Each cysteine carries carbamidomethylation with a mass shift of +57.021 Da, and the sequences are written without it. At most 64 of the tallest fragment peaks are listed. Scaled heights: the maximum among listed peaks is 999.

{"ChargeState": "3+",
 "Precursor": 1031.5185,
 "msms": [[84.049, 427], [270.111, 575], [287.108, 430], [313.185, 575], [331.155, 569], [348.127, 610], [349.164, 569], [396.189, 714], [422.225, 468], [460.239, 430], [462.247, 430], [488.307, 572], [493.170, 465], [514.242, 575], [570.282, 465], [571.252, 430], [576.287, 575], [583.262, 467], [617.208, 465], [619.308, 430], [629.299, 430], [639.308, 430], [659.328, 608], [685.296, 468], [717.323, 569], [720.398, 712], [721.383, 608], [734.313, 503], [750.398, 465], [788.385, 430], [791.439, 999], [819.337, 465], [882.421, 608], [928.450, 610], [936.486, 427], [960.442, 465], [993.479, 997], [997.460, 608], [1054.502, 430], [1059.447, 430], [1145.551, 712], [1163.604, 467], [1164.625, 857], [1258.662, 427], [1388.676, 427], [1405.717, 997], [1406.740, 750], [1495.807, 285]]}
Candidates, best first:
* ANLNYIGLDGNIGCLVNGAGLAMATMDIIK [probable, 90%]
Elemental formula: C133H222N36O42S3; Precursor mass error: -5.4 ppm; Cleavages seen: 8 of 29; Protein: Succinate--CoA ligase [ADP-forming] subunit beta, mitochondrial (SUCLA2, Q9P2R7)
Interpreted peaks: [(488.307, "y4"), (720.398, "y6"), (791.439, "y7"), (1163.604, "y11"), (1405.717, "y14"), (576.287, "b5"), (1145.551, "b11"), (1258.662, "b12"), (1388.676, "y14-NH3"), (396.189, "b4-NH3"), (313.185, "int(AGLA)")]

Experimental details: Material from Homo sapiens was analysed. Recorded for this sample: material: induced pluripotent stem cells; strain: 32R1-P32. enzyme=trypsin. MS used: TripleTOF 5600.